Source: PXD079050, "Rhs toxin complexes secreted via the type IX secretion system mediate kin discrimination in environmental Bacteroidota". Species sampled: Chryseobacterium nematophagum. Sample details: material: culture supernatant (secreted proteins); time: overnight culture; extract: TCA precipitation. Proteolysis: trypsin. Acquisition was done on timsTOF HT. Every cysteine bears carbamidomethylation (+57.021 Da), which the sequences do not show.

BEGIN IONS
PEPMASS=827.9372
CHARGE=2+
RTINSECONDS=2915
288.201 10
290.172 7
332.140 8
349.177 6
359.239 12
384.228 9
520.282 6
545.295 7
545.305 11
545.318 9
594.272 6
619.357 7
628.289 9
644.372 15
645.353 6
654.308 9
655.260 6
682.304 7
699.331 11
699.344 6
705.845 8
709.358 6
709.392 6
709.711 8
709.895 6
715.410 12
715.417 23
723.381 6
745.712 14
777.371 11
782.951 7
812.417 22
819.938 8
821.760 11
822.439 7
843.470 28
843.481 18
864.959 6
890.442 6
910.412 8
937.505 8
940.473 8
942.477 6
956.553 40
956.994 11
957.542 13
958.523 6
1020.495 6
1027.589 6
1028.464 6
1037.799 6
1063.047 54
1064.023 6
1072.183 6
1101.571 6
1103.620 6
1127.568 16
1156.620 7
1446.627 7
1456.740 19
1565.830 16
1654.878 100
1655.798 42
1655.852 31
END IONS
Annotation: y2 +IR (288.201); y3 +A (359.239); y5 +AD (545.305); y6 +V (644.372); y7 +A (715.410); y8 +Q (843.470); y9 +I (956.553); y10 +A (1027.589); y14 (1456.740); b4 (384.228); b6 +DE (628.289); b7 +A (699.331); b8 +I (812.417); b9 +Q (940.473); b7-NH3 (682.304); prec (1654.878)
Proposed sequence: VVGQDEAIQAVADAIR, fairly confident, 90%
Modified residues: none
Elemental formula: C70H119N21O25
Theoretical neutral mass: 1653.8686 Da
Backbone bonds with an ion: 10 of 15
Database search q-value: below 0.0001
Protein match: Chaperone protein ClpB (clpB, A0A3M7TD61)
Protein positions: 566-581
Organism: Chryseobacterium nematophagum